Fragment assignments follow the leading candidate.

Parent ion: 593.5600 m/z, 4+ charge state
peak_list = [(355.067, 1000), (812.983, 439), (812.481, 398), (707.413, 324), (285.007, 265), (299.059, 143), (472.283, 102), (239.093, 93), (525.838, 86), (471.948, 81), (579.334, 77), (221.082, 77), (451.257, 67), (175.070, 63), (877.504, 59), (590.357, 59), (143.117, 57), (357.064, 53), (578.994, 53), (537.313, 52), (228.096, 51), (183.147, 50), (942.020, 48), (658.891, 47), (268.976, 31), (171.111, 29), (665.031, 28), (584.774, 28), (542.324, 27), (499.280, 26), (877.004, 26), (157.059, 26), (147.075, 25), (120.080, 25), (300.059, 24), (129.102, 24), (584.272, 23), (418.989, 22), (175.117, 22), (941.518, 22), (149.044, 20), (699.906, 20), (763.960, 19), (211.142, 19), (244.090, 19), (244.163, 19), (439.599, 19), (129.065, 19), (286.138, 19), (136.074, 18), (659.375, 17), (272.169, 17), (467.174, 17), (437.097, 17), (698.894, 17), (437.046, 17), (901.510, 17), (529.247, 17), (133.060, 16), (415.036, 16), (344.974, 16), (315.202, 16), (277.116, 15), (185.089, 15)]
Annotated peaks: 175.117 (y1), 525.838 (y9(2+)), 590.357 (y10(2+)), 658.891 (y11(2+)), 439.599 (y11(3+)), 707.413 (y12(2+)), 471.948 (y12(3+)), 763.960 (y13(2+)), 812.481 (y14(2+)), 877.004 (y15(2+)), 941.518 (y16(2+)), 175.070 (b2), 698.894 (y12-17(2+)), 157.059 (b2-18), 228.096 (b3-18), 147.075 (a2), 472.283 (y12(3+) 13C), 812.983 (y14(2+) 13C), 877.504 (y15(2+) 13C), 942.020 (y16(2+) 13C)
Leading candidate: SSADQEEPLPHELRPLPVLSR as its M+1 isotope, 0.85; something unlisted, 0.15
Molecular formula: C103H168N30O34
Source protein: Germinal-center associated nuclear protein (MCM3AP, O60318)
Taxon: Homo sapiens
Stretches of unproven order: A3-Q5, L13-S20

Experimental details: The material is from Homo sapiens. The enzyme used for digestion was trypsin. The fragmentation method was HCD.